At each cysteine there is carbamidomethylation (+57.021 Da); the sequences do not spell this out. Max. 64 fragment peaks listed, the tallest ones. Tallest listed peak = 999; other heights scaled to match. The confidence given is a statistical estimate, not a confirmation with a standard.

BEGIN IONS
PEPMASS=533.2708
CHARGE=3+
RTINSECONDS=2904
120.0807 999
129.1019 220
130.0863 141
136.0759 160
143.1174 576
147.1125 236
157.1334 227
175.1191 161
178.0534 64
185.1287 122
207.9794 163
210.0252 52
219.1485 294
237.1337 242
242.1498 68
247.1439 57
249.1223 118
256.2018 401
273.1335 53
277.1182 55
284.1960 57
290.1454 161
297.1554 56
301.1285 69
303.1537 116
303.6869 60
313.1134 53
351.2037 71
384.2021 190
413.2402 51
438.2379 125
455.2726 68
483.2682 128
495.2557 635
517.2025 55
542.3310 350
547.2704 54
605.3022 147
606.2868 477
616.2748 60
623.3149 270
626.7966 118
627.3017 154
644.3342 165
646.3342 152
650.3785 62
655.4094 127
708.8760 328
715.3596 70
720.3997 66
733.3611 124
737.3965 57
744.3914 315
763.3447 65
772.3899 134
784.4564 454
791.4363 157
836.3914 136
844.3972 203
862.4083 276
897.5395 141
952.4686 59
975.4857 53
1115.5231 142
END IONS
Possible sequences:
1. VFVHYSEIQGSGFK, 99%
Mass error: -1.9 ppm | Explained intensity: 55% | Backbone bonds with an ion: 11 of 13 | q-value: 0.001 | From protein: Cold shock protein CspA (RAM_23000, A0A9R0U9V4) | Residues: 27-40 | Species: Amycolatopsis mediterranei | Observed mass: 1596.791 Da | Peptide ends: one end was not made by the enzyme
Annotation:
  120.0807 F immonium
  129.1019 y(1)-H2O
  130.0863 y(1)-NH3
  136.0759 Y immonium
  147.1125 y(1)
  219.1485 a(2)
  237.1337 internal VH
  242.1498 internal IQ
  247.1439 b(2)
  273.1335 internal HY-CO
  301.1285 internal HY
  303.1537 y(6)-H2O++
  351.2037 y(3)
  384.2021 internal FVH
  438.2379 y(4)
  455.2726 a(4)
  483.2682 b(4)
  495.2557 y(5)
  517.2025 internal HYSE
  605.3022 y(6)-H2O
  606.2868 y(6)-NH3
  623.3149 y(6)
  626.7966 y(11)++
  627.3017 y(11)++ M+1
  646.3342 b(5)
  715.3596 b(6)-H2O
  733.3611 b(6)
  844.3972 b(7)-H2O
  862.4083 b(7)
  952.4686 y(9)
  975.4857 b(8)
  1115.5231 y(10)

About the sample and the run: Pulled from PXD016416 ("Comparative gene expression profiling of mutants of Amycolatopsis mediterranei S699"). Origin (species): Amycolatopsis mediterranei S699. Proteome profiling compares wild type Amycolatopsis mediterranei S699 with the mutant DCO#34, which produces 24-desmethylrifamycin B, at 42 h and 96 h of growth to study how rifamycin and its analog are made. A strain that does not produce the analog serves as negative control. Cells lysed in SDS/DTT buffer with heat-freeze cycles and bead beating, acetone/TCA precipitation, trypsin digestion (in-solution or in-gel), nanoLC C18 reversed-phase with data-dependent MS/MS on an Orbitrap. Sample conditions: material: cells. Enzyme used for proteolysis: trypsin. The mass spectrometer was Q Exactive.